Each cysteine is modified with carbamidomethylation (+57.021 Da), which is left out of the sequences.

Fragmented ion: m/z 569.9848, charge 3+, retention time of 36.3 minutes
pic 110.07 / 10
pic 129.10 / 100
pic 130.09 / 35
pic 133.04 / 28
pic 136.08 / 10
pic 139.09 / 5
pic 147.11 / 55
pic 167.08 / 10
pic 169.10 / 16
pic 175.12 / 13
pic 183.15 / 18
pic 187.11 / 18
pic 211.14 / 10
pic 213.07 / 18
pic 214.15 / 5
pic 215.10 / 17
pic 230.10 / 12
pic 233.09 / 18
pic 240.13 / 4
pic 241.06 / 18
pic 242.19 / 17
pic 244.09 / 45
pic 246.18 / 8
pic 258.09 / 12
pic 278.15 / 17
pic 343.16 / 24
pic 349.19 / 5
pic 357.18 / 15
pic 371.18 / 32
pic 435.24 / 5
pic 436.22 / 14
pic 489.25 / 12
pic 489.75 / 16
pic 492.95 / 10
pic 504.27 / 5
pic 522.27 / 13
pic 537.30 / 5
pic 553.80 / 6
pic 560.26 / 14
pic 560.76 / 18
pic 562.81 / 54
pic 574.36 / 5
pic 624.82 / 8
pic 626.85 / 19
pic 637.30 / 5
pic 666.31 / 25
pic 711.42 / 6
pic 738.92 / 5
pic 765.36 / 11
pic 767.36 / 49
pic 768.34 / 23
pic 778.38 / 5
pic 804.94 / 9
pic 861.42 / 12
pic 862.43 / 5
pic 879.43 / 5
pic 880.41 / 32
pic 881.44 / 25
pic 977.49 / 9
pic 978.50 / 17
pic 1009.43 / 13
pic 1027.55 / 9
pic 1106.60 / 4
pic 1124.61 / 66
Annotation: 147.11 -> y_1+ +K, 246.18 -> y_2+ +V, 574.36 -> y_5+ +NLT, 711.42 -> y_6+ +H, 435.24 -> y_8++ +TG, 1027.55 -> y_10+ +GT, 1124.61 -> y_11+ +P, 562.81 -> y_11++, 626.85 -> y_12++ +K, 804.94 -> y_15++ +DQL, 215.10 -> b_2+ +VD, 343.16 -> b_3+ +Q, 624.82 -> b_12++, 129.10 -> y_1-H2O+, 130.09 -> y_1-NH3+, 1106.60 -> y_11-H2O+, 553.80 -> y_11-H2O++, 738.92 -> y_14-NH3++, 187.11 -> a_2+, 357.18 -> int DQL, 110.07 -> imm. H
Best candidate: VDQLKPGTTGHNLTVK (99%)
Modifications: none
Molecular formula: C74H126N22O24
Calculated monoisotopic mass: 1706.9315 Da
Error: +0.6 ppm
Bond coverage: 12 of 15
Taxon: Solanum lycopersicum

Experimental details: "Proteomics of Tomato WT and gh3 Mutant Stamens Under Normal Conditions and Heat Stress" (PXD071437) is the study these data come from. Source species: Solanum lycopersicum. Conditions of this sample: strain: Micro-Tom; material: stamens from 10 mm floral buds. Cleavage enzyme: trypsin. Recorded on Q Exactive.